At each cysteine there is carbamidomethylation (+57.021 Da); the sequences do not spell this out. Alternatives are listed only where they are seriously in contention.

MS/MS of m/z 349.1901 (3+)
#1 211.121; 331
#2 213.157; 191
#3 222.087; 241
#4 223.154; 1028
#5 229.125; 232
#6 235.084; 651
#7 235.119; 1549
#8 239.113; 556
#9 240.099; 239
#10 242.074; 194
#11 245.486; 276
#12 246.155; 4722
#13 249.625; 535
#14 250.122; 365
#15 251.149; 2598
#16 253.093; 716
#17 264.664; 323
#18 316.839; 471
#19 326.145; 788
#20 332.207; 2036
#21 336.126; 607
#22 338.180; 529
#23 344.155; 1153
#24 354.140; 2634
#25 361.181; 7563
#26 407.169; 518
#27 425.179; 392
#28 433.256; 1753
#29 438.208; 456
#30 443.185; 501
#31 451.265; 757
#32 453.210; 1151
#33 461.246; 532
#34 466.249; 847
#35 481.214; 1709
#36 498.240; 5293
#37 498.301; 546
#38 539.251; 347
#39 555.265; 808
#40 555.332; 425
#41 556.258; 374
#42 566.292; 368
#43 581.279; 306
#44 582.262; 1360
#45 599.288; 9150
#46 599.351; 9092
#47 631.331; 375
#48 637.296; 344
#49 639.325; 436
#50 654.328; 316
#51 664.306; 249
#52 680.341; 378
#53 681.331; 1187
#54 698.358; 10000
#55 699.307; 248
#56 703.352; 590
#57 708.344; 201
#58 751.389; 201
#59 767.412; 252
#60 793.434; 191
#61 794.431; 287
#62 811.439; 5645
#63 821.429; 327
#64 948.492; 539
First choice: PHLVTHDAR
Confidence: very high, 99%
Molecular formula: C45H72N16O13 | Theoretical neutral mass: 1044.5465 Da | Error: +1.9 ppm | Backbone bonds with an ion: 7 of 8 | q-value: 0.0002 | Neutral mass: 1044.548 Da | Cleavage: one end was not made by the enzyme | Stretches of unproven order: A8-R9
Matched peaks:
internal LV	213.157
internal HL-CO	223.154
b2	235.119
internal TH	239.113
y2	246.155
y4++	249.625
internal HL	251.149
internal HD	253.093
y8+++	316.839
internal THD-H2O	336.126
internal VTH	338.180
y3-NH3	344.155
internal THD	354.140
y3	361.181
internal THDA	425.179
internal HLVT	451.265
internal VTHD	453.210
y4-NH3	481.214
y4	498.240
y5-H2O	581.279
y5-NH3	582.262
y5	599.288
y6-H2O	680.341
y6-NH3	681.331
y6	698.358
y7-H2O	793.434
y7	811.439
y8	948.492

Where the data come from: The biological source of the sample is Mus musculus. Conditions of this sample: treatment: proximity-dependent biotinylation of Lima1 interactors; extract: anti-biotin antibody enrichment of biotinylated peptides. Protein digestion was performed with trypsin. Measurements were performed with timsTOF Pro as the instrument. The software merged each recognised isotope cluster into one peak at charge 1.